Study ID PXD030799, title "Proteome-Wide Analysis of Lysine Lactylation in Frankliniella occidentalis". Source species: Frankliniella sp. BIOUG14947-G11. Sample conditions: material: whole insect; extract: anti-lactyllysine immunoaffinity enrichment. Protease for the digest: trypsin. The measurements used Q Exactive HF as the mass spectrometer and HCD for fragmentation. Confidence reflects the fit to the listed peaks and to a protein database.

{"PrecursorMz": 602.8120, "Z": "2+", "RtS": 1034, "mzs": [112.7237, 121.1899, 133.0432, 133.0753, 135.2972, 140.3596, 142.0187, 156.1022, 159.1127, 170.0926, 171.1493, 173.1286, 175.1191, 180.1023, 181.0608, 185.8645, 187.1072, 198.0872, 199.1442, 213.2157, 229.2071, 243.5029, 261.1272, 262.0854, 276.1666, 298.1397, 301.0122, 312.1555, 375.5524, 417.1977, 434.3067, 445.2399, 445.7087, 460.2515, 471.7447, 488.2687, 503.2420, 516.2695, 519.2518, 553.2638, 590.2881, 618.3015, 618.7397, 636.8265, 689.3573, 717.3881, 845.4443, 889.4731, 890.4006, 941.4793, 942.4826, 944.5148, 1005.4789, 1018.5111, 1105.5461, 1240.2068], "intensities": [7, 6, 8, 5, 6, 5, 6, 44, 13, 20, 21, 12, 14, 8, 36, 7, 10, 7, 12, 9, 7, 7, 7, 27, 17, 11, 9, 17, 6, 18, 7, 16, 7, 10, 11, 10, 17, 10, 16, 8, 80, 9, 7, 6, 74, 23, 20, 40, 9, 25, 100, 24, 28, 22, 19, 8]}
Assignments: 175.1191 -> y1 +R, 276.1666 -> y2 +T, 519.2518 -> y4 +NE, 590.2881 -> y5 +A, 689.3573 -> y6 +V, 889.4731 -> y7 +K[Lactyl], 445.2399 -> y7²⁺, 1018.5111 -> y8 +E, 1105.5461 -> y9 +S, 187.1072 -> b2 +VS, 516.2695 -> b4 +EK[Lactyl], 298.1397 -> b3-H2O, 159.1127 -> a2, 488.2687 -> a4, 417.1977 -> int SEK[Lactyl]
Candidate: VSEK[Lactyl]VANETR
Reliability: very likely
Error: -0.1 ppm | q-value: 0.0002